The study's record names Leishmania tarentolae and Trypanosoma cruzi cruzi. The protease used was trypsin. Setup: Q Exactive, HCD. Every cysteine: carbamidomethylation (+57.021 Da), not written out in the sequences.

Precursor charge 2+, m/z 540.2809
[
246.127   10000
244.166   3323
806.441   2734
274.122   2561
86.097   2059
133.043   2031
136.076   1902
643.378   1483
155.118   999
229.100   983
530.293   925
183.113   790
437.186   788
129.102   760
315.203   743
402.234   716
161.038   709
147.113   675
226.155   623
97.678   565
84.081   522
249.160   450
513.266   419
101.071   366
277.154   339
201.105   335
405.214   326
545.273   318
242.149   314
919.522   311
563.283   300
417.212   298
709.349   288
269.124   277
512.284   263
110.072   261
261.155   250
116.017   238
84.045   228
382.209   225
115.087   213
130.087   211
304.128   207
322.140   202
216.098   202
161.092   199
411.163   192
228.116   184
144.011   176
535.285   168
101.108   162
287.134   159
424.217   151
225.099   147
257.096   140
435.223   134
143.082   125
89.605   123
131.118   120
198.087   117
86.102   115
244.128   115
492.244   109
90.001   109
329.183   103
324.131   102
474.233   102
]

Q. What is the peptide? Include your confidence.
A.
1) CLYLQSAPK, almost certain

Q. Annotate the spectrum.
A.
y1: 147.113
y2: 244.166
y3: 315.203
y4: 402.234
y5: 530.293
y6: 643.378
y7: 806.441
y8: 919.522
b2: 274.122
b3: 437.186
y1-18: 129.102
y1-17: 130.087
y2-18: 226.155
y5-18: 512.284
y5-17: 513.266
a1: 133.043
a2: 246.127
internal QS-18: 198.087
internal QS: 216.098
internal LQ: 242.149
internal LY-28: 249.160
internal QSA-18: 269.124
internal LY: 277.154
internal QSA: 287.134
internal LQS: 329.183
internal YLQ: 405.214
internal YLQS: 492.244
imm. Q-17: 84.045
imm. K-17: 84.081
imm. L/I: 86.097
imm. Q: 101.071
imm. K: 101.108
imm. Y: 136.076
Probable second peptide in the scan: GEHSPLTSTGDLYNK (3+, m/z 540.26): y2 261.155, b3 324.131, b4 411.163, y3 424.217, y6 709.349